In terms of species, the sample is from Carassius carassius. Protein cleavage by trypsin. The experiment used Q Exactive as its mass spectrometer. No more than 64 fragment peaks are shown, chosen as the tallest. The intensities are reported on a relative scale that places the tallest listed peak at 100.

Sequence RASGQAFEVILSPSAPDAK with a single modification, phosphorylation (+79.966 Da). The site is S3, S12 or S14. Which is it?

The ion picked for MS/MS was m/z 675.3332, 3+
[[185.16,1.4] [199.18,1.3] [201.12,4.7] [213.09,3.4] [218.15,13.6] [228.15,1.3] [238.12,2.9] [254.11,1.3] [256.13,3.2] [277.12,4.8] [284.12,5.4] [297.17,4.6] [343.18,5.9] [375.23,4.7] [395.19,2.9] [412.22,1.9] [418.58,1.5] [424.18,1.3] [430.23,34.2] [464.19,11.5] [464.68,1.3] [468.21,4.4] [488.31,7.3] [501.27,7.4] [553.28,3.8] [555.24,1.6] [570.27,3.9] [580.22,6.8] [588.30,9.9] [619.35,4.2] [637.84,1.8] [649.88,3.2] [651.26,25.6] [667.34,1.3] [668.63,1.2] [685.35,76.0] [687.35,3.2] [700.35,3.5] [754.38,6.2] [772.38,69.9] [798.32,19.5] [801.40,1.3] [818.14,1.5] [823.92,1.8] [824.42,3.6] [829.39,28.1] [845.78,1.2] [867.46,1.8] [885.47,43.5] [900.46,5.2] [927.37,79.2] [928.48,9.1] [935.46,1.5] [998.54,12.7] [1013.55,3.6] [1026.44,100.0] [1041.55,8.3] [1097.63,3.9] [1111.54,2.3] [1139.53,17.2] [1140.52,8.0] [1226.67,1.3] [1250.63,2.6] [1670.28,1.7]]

site: S3 | peptide: RAS(+79.97)GQAFEVILSPSAPDAK. Take y8 at 772.38, b8 at 927.37 and b9 at 1026.44: this evidence fits S3 and not S12. S3, not S14, is consistent with y7 at 685.35, b8 at 927.37 and b9 at 1026.44.

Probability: 99%
Ion assignments: y2 (218.15), y4 (430.23), y5 (501.27), y6 (588.30), y7 (685.35), y7++ (343.18), y8 (772.38), y9 (885.47), y10 (998.54), y11 (1097.63), y12 (1226.67), b2 (228.15), b5 (580.22), b6 (651.26), b7 (798.32), b8 (927.37), b8++ (464.19), b9 (1026.44), b10 (1139.53), b10++ (570.27), y2-NH3 (201.12), y4-H2O (412.22), y7-H2O (667.34), y8-H2O (754.38), y9-H2O (867.46), b3-H3PO4 (297.17), b6-H3PO4 (553.28), b7-H3PO4 (700.35), b8-H3PO4 (829.39), b9-H3PO4 (928.48), b10-H3PO4 (1041.55), a10 (1111.54), internal-PD (213.09), internal-PSA-H2O (238.12), internal-PSA (256.13), internal-FE (277.12), internal-APD (284.12), internal-PSAPD (468.21)